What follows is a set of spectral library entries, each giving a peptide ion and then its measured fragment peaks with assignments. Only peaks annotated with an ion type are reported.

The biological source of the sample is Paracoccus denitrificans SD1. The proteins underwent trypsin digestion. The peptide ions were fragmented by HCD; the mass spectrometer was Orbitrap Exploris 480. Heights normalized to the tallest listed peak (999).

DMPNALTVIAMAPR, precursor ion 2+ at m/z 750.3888
(175.119, 30) [y1]
(184.108, 69) [PN-CO internal]
(212.103, 441) [PN internal]
(219.080, 217) [a2]
(247.075, 69) [b2]
(255.145, 85) [y2-NH3]
(272.172, 150) [y2]
(283.140, 610) [PNA internal]
(343.209, 147) [y3]
(396.224, 186) [PNAL internal]
(474.249, 162) [y4]
(497.273, 72) [PNALT internal]
(529.207, 115) [b5]
(545.286, 347) [y5]
(618.350, 94) [y12-H2O++]
(627.355, 306) [y12++]
(642.290, 35) [b6]
(658.370, 486) [y6]
(757.438, 394) [y7]
(858.486, 999) [y8]
(971.570, 516) [y9]
(1042.607, 324) [y10]
(1156.650, 221) [y11]
(1236.668, 27) [y12-NH3]
(1253.705, 248) [y12]
Certainty: confident, 99%

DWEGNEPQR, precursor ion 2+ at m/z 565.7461
(88.040, 64) [a1]
(102.055, 50) [imm. E]
(159.092, 75) [imm. W]
(175.119, 140) [y1]
(226.119, 21) [PQ internal]
(274.118, 999) [a2]
(284.103, 223) [b2-H2O]
(302.113, 442) [b2]
(316.128, 18) [WE internal]
(383.203, 91) [y3-NH3]
(400.230, 476) [y3]
(431.153, 40) [b3]
(529.272, 94) [y4]
(643.316, 95) [y5]
(683.310, 38) [y6-NH3]
(700.336, 821) [y6]
(731.262, 17) [b6]
(811.370, 120) [y7-H2O]
(812.359, 83) [y7-NH3]
(829.379, 871) [y7]
Certainty: confident, 99%

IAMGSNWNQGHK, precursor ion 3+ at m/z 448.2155
(104.053, 313) [imm. M]
(110.072, 999) [imm. H]
(129.102, 322) [y1-H2O]
(130.086, 109) [y1-NH3]
(147.113, 198) [y1]
(157.134, 515) [a2]
(159.092, 168) [imm. W]
(185.128, 286) [b2]
(341.194, 141) [y3]
(514.239, 153) [y9++]
(579.758, 135) [y10++]
(583.294, 192) [y5]
(769.373, 153) [y6]
(1027.468, 245) [y9]
Certainty: confident, 99%

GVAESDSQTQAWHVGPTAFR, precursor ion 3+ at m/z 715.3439
(157.097, 762) [b2]
(173.092, 318) [TA internal]
(175.119, 188) [y1]
(201.087, 558) [AE internal]
(228.134, 442) [b3]
(329.181, 89) [a4]
(357.175, 97) [b4]
(442.742, 103) [y8++]
(571.299, 116) [y10++]
(591.327, 178) [y5]
(635.327, 109) [y11++]
(648.346, 999) [y6]
(685.851, 314) [y12++]
(741.372, 129) [y13-NH3++]
(747.413, 449) [y7]
(749.881, 96) [y13++]
(750.378, 109) [y13++ isotope]
(793.397, 487) [y14++]
(850.909, 351) [y15++]
(884.473, 512) [y8]
(885.914, 176) [y16-NH3++]
(894.427, 801) [y16++]
(949.941, 144) [y17-H2O++]
(950.440, 185) [y17-NH3++]
(958.947, 315) [y17++]
(985.960, 95) [y18-NH3++]
(994.466, 476) [y18++]
(1070.552, 361) [y9]
(1141.593, 271) [y10]
(1269.651, 111) [y11]
(1370.693, 112) [y12]
(1371.695, 137) [y12 isotope]
Certainty: confident, 99%